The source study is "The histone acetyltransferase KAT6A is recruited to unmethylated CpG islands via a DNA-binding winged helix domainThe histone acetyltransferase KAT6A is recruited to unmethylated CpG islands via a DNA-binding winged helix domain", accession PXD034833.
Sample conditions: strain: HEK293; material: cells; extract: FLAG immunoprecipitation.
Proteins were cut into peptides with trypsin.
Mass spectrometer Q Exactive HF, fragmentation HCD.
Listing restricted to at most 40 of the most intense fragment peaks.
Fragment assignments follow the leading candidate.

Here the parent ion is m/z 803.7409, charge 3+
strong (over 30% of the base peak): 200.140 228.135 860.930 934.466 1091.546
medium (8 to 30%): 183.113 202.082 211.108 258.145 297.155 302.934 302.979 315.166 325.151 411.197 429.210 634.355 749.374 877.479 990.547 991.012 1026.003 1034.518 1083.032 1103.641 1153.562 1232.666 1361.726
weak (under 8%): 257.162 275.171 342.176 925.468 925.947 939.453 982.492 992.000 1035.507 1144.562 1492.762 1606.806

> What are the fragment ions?
mz,ion
275.17,y2
634.36,y6
749.37,y7
877.48,y8
990.55,y9
1103.64,y10
1232.67,y11
1361.73,y12
1492.76,y13
1606.81,y14
860.93,y15++
934.47,y16++
991.01,y17++
1034.52,y18++
1091.55,y19++
228.14,b2
342.18,b3
429.21,b4
257.16,y2-H2O
258.15,y2-NH3
925.47,y16-H2O++
925.95,y16-NH3++
982.49,y17-NH3++
1026.00,y18-NH3++
1083.03,y19-NH3++
211.11,b2-NH3
325.15,b3-NH3
411.20,b4-H2O
200.14,a2
202.08,int NS
297.16,int LNS-H2O
315.17,int LNS

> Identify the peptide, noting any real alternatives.
NLNSLFNNMEELIKDGSSKQK 0.99